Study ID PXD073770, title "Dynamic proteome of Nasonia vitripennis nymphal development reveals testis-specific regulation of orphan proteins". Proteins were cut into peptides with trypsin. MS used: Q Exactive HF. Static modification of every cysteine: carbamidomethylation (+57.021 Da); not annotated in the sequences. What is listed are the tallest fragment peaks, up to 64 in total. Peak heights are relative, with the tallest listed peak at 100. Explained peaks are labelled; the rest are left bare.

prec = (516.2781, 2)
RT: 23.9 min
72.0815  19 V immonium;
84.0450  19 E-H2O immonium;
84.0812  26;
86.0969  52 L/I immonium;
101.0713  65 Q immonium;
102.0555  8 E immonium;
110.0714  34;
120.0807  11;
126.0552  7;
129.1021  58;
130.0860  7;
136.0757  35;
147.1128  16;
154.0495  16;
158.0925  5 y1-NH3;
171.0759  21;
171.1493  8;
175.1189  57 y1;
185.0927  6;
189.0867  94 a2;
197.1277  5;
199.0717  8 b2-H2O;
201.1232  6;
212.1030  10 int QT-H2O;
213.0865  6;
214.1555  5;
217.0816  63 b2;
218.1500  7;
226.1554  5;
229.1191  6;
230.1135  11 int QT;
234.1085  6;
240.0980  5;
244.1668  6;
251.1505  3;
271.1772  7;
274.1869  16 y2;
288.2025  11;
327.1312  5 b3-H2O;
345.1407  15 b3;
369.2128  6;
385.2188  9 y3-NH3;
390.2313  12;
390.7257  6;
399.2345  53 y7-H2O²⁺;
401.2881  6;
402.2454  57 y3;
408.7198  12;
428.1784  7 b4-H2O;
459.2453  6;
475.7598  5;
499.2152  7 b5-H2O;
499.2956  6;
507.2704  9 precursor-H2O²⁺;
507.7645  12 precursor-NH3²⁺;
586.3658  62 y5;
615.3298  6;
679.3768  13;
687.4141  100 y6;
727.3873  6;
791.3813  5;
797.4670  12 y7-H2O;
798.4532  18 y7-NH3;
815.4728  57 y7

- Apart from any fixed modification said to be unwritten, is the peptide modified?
  No modifications to list.

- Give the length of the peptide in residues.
  9 amino acid residues.

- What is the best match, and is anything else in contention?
  * SEQTAIQVR, probability 99%

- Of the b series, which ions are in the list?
  b2 and b3.

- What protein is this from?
  Obscurin (A0A7M7QAM3), residues 2667 to 2675; the same sequence is also encoded elsewhere (other genes: 8).

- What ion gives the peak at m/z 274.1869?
  The signal at m/z 274.1869 corresponds to y2, namely the last 2 residues (VR), charge 1+.